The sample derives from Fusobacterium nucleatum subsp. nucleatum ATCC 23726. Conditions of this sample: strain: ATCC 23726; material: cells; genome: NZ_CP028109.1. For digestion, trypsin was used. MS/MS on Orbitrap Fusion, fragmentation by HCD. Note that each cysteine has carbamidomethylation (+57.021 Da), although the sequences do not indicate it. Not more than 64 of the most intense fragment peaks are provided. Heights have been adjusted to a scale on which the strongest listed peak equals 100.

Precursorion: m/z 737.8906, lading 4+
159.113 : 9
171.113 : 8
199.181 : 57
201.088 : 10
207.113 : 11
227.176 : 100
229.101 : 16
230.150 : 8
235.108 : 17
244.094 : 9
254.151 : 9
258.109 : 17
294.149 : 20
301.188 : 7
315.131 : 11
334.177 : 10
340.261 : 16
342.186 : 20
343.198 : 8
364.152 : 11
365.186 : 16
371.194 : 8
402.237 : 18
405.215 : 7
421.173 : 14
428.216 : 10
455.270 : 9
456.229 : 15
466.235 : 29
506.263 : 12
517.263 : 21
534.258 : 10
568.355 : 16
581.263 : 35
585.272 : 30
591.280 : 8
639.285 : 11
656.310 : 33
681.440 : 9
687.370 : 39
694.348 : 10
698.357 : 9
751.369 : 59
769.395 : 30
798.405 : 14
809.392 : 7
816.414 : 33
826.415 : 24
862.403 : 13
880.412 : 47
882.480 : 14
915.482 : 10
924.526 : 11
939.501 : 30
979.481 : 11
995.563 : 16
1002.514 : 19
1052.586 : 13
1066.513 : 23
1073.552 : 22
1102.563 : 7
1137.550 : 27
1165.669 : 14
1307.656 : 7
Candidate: ILIPMINEAIGIYAEGIASVEGIDTAM[+15.9949]K
Probability correct: 99%
Mods: oxidation on M27
Elemental formula: C131H218N30O42S2
Error: +1.6 ppm
Cleavages seen: 18 of 27
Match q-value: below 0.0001
Taxon: Fusobacterium nucleatum
Measured neutral mass: 2947.533 Da
Residues the ladder does not order: P4-M5, N7-E8, I10-G11, I12-E15, G16-I17, M27-K28
Fragment annotation:
171.113,IG internal
199.181,a2
201.088,EA internal
207.113,YA-CO internal
227.176,b2
229.101,PM internal
230.150,y2-CH4SO
235.108,YA internal
244.094,NE internal
258.109,AEG internal
294.149,y2
301.188,y3-CH4SO
315.131,NEA internal
334.177,GIY internal
340.261,b3
342.186,IPM internal
364.152,YAE internal
365.186,y3
371.194,EAIG internal
402.237,y4-CH4SO
405.215,GIYA internal
421.173,YAEG internal
428.216,INEA internal
455.270,LIPM internal
456.229,PMIN internal
466.235,y4
517.263,y5-CH4SO
568.355,b5
581.263,y5
585.272,PMINE internal
656.310,PMINEA internal
681.440,b6
687.370,y7-CH4SO
694.348,y6
751.369,y7
816.414,y8-CH4SO
862.403,y8-H2O
880.412,y8
915.482,y9-CH4SO
924.526,b8
979.481,y9
995.563,b9
1002.514,y10-CH4SO
1066.513,y10
1073.552,y11-CH4SO
1137.550,y11
1165.669,b11
1307.656,y13